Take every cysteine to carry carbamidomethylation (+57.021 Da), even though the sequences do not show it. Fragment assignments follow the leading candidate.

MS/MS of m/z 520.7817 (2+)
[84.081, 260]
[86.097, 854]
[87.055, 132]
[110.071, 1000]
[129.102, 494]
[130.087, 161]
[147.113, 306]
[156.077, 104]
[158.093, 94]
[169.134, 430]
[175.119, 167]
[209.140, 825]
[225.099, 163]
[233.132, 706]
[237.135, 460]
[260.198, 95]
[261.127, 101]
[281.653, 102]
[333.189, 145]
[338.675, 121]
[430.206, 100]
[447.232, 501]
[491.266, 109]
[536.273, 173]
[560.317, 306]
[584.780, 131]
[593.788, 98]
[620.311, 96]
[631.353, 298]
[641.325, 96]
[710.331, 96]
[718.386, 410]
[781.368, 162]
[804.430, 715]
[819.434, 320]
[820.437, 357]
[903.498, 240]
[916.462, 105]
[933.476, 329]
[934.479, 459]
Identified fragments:
mz,ion
110.07,immonium H
86.10,immonium L/I
209.14,a2
804.43,y7
129.10,y1-H2O
237.14,b2
147.11,y1
84.08,immonium K-NH3
903.50,y8
781.37,b7
130.09,y1-NH3
491.27,y4
710.33,b6
620.31,y5
260.20,y2
Ranking:
1. HVALECALK (confident)
Modifications: only the fixed ones
Chemical formula: C45H77N13O13S
Monoisotopic mass: 1039.5485 Da
Backbone bonds with an ion: 7 of 8
Neutral mass: 1039.549 Da
Residues the ladder does not order: A3-L4

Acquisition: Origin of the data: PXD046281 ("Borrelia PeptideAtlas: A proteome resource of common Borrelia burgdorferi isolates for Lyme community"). Sampled organism(s): Borreliella burgdorferi.